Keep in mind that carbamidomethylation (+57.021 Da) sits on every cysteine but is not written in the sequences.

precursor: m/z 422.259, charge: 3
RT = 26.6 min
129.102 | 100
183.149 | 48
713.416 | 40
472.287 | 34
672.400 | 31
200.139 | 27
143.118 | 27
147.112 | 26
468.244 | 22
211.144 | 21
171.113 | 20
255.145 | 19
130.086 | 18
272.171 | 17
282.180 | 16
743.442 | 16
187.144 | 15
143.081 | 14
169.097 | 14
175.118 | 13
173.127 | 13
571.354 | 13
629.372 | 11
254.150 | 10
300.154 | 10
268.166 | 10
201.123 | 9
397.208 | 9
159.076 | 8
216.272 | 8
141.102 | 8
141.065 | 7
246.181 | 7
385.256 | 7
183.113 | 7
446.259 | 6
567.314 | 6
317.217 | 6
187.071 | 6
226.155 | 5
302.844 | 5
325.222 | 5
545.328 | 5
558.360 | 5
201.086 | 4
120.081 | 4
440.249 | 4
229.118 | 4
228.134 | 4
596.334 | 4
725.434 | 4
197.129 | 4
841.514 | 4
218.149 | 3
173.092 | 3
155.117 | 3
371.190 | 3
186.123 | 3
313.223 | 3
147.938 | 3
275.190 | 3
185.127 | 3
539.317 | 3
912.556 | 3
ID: AAPLAKPAVEAVK
ID confidence: firm, 99%
Molecular formula: C58H101N15O16 | Calculated monoisotopic mass: 1263.7551 Da | Share of listed intensity explained: 30% | Backbone bonds with an ion: 9 of 12 | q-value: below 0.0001 | Protein match: Valine--tRNA ligase (valS, B4F2M9) | Protein positions: 397-409 | Measured neutral mass: 1263.755 Da | Stretches of unproven order: P3-L4, P7-A8
Labelled peaks:
147.112	y1+
246.181	y2+
317.217	y3+
446.259	y4+
545.328	y5+
713.416	y7+
841.514	y8+
912.556	y9+
143.081	b2+
129.102	y1-H2O+
130.086	y1-NH3+
268.166	b6-NH3++

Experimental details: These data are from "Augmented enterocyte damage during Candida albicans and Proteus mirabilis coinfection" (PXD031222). Species listed for the study: Candida albicans and Proteus mirabilis HI4320. Cleaved with trypsin. Mass spectrometer used: Q Exactive HF.